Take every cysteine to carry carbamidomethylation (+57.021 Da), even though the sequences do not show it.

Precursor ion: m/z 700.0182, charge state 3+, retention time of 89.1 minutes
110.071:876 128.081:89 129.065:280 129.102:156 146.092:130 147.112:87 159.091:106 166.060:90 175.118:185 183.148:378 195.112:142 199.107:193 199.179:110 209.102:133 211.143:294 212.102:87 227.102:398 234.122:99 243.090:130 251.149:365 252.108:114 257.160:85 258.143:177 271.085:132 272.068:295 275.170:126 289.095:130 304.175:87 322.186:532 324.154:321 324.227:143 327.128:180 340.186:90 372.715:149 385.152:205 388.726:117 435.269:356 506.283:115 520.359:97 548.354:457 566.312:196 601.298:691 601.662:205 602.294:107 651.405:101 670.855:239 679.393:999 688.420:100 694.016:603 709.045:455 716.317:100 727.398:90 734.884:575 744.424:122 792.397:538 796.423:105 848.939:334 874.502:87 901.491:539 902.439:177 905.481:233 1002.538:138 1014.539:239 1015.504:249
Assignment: QCLLN(+0.98)GAPELAADWLNRR (very likely, 90%)
Elemental formula: C90H144N28O28S; Calculated monoisotopic mass: 2097.0426 Da; Error: -4.7 ppm; Intensity explained: 26%; Cleavages seen: 7 of 17; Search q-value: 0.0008; From protein: Chromatin-remodeling ATPase INO80 (INO80, Q9ULG1); Species: Homo sapiens; Observed mass: 2097.033 Da; Stretches of unproven order: Q1-C2, G6-A7, P8-D13, W14-R17
Ions assigned: 175.118 -> y1, 744.424 -> y5, 372.715 -> y5 2+, 670.855 -> y11 2+, 734.884 -> y13 2+, 792.397 -> y14 2+, 848.939 -> y15 2+, 905.481 -> y16 2+, 289.095 -> b2, 727.398 -> y5-NH3, 271.085 -> b2-H2O, 272.068 -> b2-NH3, 385.152 -> b3-NH3, 694.016 -> p-H2O 3+, 340.186 -> int PEL, 159.091 -> Imm-W

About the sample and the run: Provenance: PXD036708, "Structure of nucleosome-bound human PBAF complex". Sample origin: Homo sapiens. Protease: trypsin. Tandem mass spectra were obtained on Q Exactive by means of HCD fragmentation.